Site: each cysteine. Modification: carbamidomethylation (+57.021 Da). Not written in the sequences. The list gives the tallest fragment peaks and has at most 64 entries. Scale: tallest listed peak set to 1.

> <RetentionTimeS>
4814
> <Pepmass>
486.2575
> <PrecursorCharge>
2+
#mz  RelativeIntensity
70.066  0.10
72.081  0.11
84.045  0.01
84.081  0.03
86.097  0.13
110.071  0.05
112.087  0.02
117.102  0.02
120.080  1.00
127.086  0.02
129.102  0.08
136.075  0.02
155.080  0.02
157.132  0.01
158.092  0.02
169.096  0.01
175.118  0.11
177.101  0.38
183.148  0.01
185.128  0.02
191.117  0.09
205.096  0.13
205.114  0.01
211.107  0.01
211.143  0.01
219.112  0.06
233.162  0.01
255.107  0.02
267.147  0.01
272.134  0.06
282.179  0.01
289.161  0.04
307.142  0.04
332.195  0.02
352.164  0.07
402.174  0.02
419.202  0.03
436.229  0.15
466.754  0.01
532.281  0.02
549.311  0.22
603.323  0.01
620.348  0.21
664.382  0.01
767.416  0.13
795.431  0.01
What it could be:
  GFFALFNR, probability 0.99
PTMs: none
Formula: C48H66N12O10
Monoisotopic mass: 970.5025 Da
Error: -2.1 ppm
Share of listed intensity explained: 82%
Backbone bonds with an ion: 6 of 7
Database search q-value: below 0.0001
From protein: Multidrug efflux system protein (NITMOv2_0025, A0A0K2G6J6)
Observed mass: 970.500 Da
Stretches of unproven order: G1-F2
Peak identities: imm L/I 86.097, imm R-NH3 112.087, imm F 120.080, int. AL-CO 157.132, y1-NH3 158.092, y1 175.118, a2 177.101, int. AL 185.128, int. FA-CO 191.117, b2 205.096, int. FA 219.112, y2-NH3 272.134, y2 289.161, int. FAL 332.195, b3 352.164, y3-NH3 419.202, y3 436.229, y4-NH3 532.281, y4 549.311, y5-NH3 603.323, y5 620.348, y6 767.416

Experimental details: Origin (species): Nitrospira moscoviensis. Recorded for this sample: run type: fraction series; strain: M-1; genome: NZ_CP011801.1; material: cells; medium: NOB mineral salts medium with nitrite; setting: membrane bioreactor, steady state; extract: soluble protein fraction, high pH reversed-phase fractionated; fraction: high pH fraction 8. Protease: trypsin. Instrument: Q Exactive.